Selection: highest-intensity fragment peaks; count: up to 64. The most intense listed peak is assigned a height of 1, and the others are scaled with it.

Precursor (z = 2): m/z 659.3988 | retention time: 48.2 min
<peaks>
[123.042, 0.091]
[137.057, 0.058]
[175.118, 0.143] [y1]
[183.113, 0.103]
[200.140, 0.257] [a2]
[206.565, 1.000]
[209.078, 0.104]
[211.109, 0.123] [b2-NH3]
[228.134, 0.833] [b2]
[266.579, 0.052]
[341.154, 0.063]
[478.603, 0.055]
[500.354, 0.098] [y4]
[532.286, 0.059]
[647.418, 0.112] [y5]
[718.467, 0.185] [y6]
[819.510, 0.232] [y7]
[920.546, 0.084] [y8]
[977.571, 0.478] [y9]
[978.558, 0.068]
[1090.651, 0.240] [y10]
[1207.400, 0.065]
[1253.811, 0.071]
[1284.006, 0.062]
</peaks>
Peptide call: LNLGTTAFVLIR, high, 99%
Modified residues: none; Molecular formula: C61H104N16O16; Theoretical neutral mass: 1316.7816 Da; Precursor error: +1.1 ppm; Share of listed intensity explained: 60%; Cleavages seen: 8 of 11; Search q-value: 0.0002; Precursor neutral mass: 1316.783 Da

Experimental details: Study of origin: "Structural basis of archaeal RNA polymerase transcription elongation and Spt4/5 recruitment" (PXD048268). The sample comes from Pyrococcus furiosus. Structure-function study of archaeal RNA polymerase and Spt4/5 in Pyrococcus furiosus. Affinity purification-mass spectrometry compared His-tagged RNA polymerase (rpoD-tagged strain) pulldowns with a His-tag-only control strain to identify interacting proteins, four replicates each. Recorded for this sample: strain: HisOnly; material: His-tag affinity eluate from cell lysate; genotype: plasmid expressing 6xHis-tag only; treatment: pulldown bait: His-tag only (control); time: 12 hours growth; medium: half-strength SME with yeast extract, peptone, pyruvate; setting: 95 °C, anaerobic. The peptides come from proteins digested with trypsin. MS instrument: Q Exactive HF.